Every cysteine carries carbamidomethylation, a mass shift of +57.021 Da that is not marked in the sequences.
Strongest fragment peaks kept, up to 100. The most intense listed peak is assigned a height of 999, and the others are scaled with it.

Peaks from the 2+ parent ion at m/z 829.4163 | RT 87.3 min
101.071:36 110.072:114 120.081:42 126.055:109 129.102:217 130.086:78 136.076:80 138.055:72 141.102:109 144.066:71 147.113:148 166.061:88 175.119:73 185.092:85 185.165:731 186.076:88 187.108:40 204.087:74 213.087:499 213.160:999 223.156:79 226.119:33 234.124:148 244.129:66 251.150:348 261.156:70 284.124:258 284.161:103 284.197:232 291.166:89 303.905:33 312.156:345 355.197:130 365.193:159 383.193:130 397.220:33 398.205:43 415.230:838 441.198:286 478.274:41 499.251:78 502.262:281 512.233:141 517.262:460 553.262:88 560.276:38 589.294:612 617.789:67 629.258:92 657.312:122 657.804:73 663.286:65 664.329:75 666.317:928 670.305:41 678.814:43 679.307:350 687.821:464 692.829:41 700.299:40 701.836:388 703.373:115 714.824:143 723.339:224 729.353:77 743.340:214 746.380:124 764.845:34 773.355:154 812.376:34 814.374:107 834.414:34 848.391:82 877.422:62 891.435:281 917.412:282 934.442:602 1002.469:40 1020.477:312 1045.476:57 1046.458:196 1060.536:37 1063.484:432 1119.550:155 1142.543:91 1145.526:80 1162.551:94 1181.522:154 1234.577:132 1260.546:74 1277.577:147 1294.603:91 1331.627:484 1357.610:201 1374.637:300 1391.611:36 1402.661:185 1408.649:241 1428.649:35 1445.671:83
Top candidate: LVAPDVEGMR[Deamidated]SSPGNK, probability 99%
Molecular formula: C69H116N20O25S; Bonds covered: 13 of 15; Protein's organism: Homo sapiens; Measured neutral mass: 1656.818 Da; Residues the ladder does not order: L1-V2, P13-G14
Identified fragments:
| m/z | ion |
|---|---|
| 129.102 | y1-18 |
| 130.086 | y1-17 |
| 147.113 | y1 |
| 185.092 | internal SP |
| 185.165 | a2 |
| 213.087 | internal PD |
| 213.160 | b2 |
| 244.129 | y2-17 |
| 261.156 | y2 |
| 284.124 | internal APD |
| 284.197 | b3 |
| 312.156 | internal PDV |
| 383.193 | internal VAPD |
| 397.220 | y4-18 |
| 398.205 | y4-17 |
| 415.230 | y4 |
| 441.198 | internal PDVE |
| 502.262 | y5 |
| 589.294 | y6 |
| 629.258 | internal PDVEGM |
| 678.814 | y13-18^2 |
| 679.307 | y13-17^2 |
| 687.821 | y13^2 |
| 714.824 | y14-17^2 |
| 723.339 | y14^2 |
| 729.353 | y7-17 |
| 746.380 | y7 |
| 877.422 | y8 |
| 917.412 | y9-17 |
| 934.442 | y9 |
| 1045.476 | y10-18 |
| 1046.458 | y10-17 |
| 1063.484 | y10 |
| 1145.526 | y11-17 |
| 1162.551 | y11 |
| 1260.546 | y12-17 |
| 1277.577 | y12 |
| 1357.610 | y13-17 |
| 1374.637 | y13 |
| 1428.649 | y14-17 |
| 1445.671 | y14 |

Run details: This one is from Homo sapiens. The peptides come from proteins digested with trypsin. The spectra were recorded with HCD fragmentation.